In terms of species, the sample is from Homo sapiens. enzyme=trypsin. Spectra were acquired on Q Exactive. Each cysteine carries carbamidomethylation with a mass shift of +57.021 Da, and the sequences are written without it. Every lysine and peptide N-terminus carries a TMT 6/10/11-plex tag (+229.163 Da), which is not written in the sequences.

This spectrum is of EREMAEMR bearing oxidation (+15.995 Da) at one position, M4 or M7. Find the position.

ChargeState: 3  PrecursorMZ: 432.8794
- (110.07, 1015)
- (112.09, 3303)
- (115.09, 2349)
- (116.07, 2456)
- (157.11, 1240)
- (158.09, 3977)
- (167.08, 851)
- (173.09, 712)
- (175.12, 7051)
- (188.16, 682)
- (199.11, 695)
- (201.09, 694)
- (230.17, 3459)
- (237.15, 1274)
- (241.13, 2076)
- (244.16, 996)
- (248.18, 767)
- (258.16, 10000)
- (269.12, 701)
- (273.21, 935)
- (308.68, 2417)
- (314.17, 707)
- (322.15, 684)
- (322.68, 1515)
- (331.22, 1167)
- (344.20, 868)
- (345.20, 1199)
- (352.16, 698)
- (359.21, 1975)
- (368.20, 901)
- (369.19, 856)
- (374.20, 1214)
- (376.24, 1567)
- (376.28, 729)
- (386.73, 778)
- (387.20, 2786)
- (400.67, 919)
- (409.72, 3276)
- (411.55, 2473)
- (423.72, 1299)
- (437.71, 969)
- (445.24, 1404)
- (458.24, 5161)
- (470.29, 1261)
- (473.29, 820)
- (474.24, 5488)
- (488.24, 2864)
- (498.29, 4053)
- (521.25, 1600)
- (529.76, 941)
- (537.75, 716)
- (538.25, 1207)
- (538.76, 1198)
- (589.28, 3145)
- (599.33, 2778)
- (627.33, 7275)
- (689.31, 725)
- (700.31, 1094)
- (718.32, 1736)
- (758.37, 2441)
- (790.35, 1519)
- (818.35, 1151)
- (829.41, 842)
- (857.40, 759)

The residue carrying it is M7: EREMAEM[+15.9949]R. The observation of y2 at 322.15, b5++ at 423.72 and b6++ at 488.24 is consistent with M7 and inconsistent with M4.

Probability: 0.99
Ion assignments: 258.16 = y2-CH4SO, 627.33 = b3-NH3, 175.12 = y1, 458.24 = y4-CH4SO, 498.29 = b2-NH3, 158.09 = y1-NH3, 230.17 = cleaved tag, 112.09 = Imm-R-NH3, 589.28 = y5-CH4SO, 488.24 = b6++, 387.20 = y3-CH4SO, 411.55 = prec-CH4SO+++, 758.37 = b4-NH3, 359.21 = b1, 718.32 = y6-CH4SO, 322.68 = b3++, 423.72 = b5++, 157.11 = y1-H2O, 331.22 = a1, 829.41 = b5-NH3, 314.17 = b3-NH3++, 322.15 = y2